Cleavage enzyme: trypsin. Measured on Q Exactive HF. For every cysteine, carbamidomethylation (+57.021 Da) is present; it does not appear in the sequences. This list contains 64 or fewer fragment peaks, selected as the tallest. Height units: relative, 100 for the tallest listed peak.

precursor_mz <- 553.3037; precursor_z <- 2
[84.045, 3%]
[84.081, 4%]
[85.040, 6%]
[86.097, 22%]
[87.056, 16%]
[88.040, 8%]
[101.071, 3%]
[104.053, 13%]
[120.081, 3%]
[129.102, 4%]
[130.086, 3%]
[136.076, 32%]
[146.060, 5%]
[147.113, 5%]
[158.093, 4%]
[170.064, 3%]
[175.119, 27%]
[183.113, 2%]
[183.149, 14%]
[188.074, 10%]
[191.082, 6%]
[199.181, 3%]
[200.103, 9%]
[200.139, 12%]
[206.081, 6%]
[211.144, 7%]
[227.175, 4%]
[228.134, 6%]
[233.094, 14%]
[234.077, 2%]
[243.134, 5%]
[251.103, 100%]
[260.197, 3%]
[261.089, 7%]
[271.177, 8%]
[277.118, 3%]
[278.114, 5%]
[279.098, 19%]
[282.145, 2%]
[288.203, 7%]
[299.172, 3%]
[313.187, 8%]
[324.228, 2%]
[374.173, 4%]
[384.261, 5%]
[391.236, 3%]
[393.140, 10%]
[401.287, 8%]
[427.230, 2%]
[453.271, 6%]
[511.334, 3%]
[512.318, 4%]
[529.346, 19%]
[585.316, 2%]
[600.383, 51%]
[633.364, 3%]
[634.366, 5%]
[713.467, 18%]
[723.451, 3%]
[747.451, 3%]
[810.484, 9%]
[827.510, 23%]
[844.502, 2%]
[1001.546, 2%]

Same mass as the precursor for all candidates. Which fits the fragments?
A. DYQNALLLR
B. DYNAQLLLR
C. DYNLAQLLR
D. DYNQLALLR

C, peptide DYNLAQLLR. The b and y ion matches total 5 for A, 7 for B, 9 for C and 7 for D.

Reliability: firm, 99%
Peak assignments:
251.103  a2
600.383  y5
136.076  imm. Y
175.119  y1
827.510  y7
86.097  imm. L/I
279.098  b2
529.346  y4
713.467  y6
87.056  imm. N
200.139  int(NL-CO)
393.140  b3
810.484  y7-NH3
200.103  int(AQ)
88.040  a1
313.187  int(LAQ)
271.177  y2-NH3
401.287  y3
261.089  b2-H2O
288.203  y2
228.134  int(NL)
278.114  int(YN)
384.261  y3-NH3
158.093  y1-NH3
512.318  y4-NH3
227.175  int(LL)
299.172  int(NLA)
101.071  imm. Q
199.181  int(LL-CO)
84.045  imm. Q-NH3
511.334  y4-H2O
427.230  int(NLAQ)